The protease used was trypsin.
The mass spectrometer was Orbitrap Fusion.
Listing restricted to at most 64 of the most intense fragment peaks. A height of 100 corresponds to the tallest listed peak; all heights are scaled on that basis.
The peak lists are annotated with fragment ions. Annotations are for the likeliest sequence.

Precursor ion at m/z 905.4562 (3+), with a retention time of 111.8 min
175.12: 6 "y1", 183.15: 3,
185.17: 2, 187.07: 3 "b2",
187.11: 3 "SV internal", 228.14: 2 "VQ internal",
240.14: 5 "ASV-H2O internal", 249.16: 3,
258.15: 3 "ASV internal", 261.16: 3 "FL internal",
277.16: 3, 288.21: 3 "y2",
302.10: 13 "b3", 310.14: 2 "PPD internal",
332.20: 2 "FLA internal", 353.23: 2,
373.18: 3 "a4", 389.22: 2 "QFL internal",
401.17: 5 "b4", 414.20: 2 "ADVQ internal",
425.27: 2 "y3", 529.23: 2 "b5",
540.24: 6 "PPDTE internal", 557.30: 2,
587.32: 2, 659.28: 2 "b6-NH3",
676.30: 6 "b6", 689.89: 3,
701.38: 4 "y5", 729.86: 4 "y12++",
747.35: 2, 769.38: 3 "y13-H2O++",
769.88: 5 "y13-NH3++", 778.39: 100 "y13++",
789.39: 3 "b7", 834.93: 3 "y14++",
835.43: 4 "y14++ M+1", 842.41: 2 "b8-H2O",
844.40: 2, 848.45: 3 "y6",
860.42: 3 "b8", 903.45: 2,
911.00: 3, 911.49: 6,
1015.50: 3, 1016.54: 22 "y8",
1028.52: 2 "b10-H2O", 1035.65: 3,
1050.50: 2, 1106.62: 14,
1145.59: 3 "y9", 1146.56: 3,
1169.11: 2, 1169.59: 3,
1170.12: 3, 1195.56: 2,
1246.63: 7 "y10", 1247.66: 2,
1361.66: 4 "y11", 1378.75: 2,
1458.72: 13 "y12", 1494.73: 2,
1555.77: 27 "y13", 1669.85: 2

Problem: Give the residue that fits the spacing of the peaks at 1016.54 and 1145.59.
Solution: The interval measures 129.05 and matches glutamate (E), residue mass 129.04.

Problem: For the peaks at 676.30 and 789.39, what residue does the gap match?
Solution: Gap: 113.09 | Match: leucine or isoleucine (L/I) | Residue mass: 113.08

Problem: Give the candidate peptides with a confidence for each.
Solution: DADVQFLASVLPPDTEPAFFEHLR
Certainty: 99%
Runners-up: none found

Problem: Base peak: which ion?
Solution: The peak at m/z 778.39 belongs to y13++, i.e. the last 13 residues (PPDTEPAFFEHLR), charge 2+.

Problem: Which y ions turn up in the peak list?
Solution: y1, y2, y3, y5, y6, y8, y9, y10, y11, y12, y13 and y14.